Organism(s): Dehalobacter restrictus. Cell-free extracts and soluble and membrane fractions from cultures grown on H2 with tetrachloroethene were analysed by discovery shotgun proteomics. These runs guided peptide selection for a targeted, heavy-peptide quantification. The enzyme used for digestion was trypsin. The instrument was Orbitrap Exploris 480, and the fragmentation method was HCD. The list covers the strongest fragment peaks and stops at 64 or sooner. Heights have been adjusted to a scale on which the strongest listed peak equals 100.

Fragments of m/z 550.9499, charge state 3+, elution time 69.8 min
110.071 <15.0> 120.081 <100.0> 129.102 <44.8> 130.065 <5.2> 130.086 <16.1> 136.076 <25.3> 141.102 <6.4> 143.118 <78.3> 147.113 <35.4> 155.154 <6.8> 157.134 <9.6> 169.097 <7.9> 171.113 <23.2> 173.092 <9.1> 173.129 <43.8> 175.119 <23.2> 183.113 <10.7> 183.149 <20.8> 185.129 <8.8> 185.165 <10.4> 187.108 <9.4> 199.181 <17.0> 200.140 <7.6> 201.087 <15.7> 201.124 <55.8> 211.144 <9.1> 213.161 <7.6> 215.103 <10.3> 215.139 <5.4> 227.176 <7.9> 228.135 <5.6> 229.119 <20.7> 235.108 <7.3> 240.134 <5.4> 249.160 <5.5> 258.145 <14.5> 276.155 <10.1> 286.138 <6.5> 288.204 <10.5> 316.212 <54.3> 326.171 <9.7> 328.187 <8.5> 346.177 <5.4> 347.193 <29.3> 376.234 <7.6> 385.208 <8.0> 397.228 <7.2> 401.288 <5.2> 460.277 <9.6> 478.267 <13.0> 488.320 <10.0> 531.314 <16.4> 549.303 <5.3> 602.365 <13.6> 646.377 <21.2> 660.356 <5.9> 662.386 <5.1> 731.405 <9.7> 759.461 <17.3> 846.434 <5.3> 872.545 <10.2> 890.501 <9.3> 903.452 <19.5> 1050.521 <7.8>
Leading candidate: SLAESLFGDENSLIR
Estimated confidence: 0.99
Not ruled out: none found
Mods: none; Monoisotopic mass: 1649.8261 Da; Mass error: +1.1 ppm; Matched intensity: 30%; Species: Dehalobacter restrictus; Neutral mass: 1649.828 Da; Residues the ladder does not order: S1-L2, A3-L6
Ion assignments:
110.071 <15.0>(?) 120.081 <100.0>(imm F) 129.102 <44.8>(?) 130.065 <5.2>(?) 130.086 <16.1>(?) 136.076 <25.3>(?) 141.102 <6.4>(?) 143.118 <78.3>(?) 147.113 <35.4>(?) 155.154 <6.8>(?) 157.134 <9.6>(?) 169.097 <7.9>(?) 171.113 <23.2>(?) 173.092 <9.1>(?) 173.129 <43.8>(a2) 175.119 <23.2>(y1) 183.113 <10.7>(b2-H2O) 183.149 <20.8>(?) 185.129 <8.8>(?) 185.165 <10.4>(?) 187.108 <9.4>(?) 199.181 <17.0>(?) 200.140 <7.6>(?) 201.087 <15.7>(?) 201.124 <55.8>(b2) 211.144 <9.1>(?) 213.161 <7.6>(?) 215.103 <10.3>(?) 215.139 <5.4>(?) 227.176 <7.9>(?) 228.135 <5.6>(?) 229.119 <20.7>(?) 235.108 <7.3>(?) 240.134 <5.4>(?) 249.160 <5.5>(?) 258.145 <14.5>(?) 276.155 <10.1>(?) 286.138 <6.5>(?) 288.204 <10.5>(y2) 316.212 <54.3>(?) 326.171 <9.7>(?) 328.187 <8.5>(?) 346.177 <5.4>(?) 347.193 <29.3>(?) 376.234 <7.6>(?) 385.208 <8.0>(?) 397.228 <7.2>(?) 401.288 <5.2>(y3) 460.277 <9.6>(?) 478.267 <13.0>(?) 488.320 <10.0>(y4) 531.314 <16.4>(?) 549.303 <5.3>(?) 602.365 <13.6>(y5) 646.377 <21.2>(?) 660.356 <5.9>(?) 662.386 <5.1>(?) 731.405 <9.7>(y6) 759.461 <17.3>(?) 846.434 <5.3>(y7) 872.545 <10.2>(?) 890.501 <9.3>(?) 903.452 <19.5>(y8) 1050.521 <7.8>(y9)